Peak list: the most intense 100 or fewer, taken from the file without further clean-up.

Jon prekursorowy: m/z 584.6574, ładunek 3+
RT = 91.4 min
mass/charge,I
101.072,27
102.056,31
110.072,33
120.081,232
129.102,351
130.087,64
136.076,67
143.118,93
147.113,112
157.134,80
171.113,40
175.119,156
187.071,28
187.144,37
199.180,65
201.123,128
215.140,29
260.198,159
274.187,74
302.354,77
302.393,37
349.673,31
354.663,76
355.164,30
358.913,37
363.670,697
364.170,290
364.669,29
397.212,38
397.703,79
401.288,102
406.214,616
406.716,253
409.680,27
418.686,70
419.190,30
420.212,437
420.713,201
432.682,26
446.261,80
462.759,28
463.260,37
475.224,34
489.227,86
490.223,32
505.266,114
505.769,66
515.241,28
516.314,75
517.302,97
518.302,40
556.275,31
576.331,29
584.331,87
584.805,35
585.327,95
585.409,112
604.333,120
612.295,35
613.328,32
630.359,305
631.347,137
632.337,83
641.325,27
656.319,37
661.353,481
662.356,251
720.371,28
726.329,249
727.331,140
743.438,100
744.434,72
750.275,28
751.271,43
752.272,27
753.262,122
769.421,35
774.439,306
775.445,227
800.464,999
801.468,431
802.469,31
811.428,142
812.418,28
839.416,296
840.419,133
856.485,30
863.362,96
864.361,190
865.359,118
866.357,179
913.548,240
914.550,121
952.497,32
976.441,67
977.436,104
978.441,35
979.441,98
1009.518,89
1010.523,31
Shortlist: {"(+42.01)-FRHENIIGINDIIR": "99%"}
Mods: acetylation on the N-terminus
Calculated monoisotopic mass: 1750.9479 Da
From protein: Mitogen-activated protein kinase 1 (MAPK1, P28482)
Protein positions: 78-91
Taxon: Homo sapiens
Neutral mass: 1750.950 Da
Residues the ladder does not order: F1-E4
Labelled peaks: 175.119: y_1, 401.288: y_3, 516.314: y_4, 630.359: y_5, 743.438: y_6, 800.464: y_7, 913.548: y_8, 612.295: b_4, 726.329: b_5, 363.670: b_5²⁺, 839.416: b_6, 420.212: b_6²⁺, 952.497: b_7, 1009.518: b_8, 505.266: b_8²⁺, 613.328: y_5-NH3, 354.663: b_5-H2O²⁺, 143.118: internal IG-CO, 171.113: internal IG, 102.056: imm E, 110.072: imm H, 120.081: imm F, 355.164: b_5-H2O²⁺ 13C, 364.170: b_5²⁺ 13C, 364.669: b_5²⁺ 13C2, 420.713: b_6²⁺ 13C, 505.769: b_8²⁺ 13C, 727.331: b_5 13C, 801.468: y_7 13C, 802.469: y_7 13C2, 840.419: b_6 13C, 914.550: y_8 13C, 1010.523: b_8 13C

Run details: Sample from Homo sapiens. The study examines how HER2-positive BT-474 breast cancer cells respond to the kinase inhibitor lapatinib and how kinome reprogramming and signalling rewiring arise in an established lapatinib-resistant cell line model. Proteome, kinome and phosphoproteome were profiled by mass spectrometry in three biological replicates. Experimental condition: material: cultured breast cancer cells. Protease: trypsin. The technique used to fragment the peptides was HCD.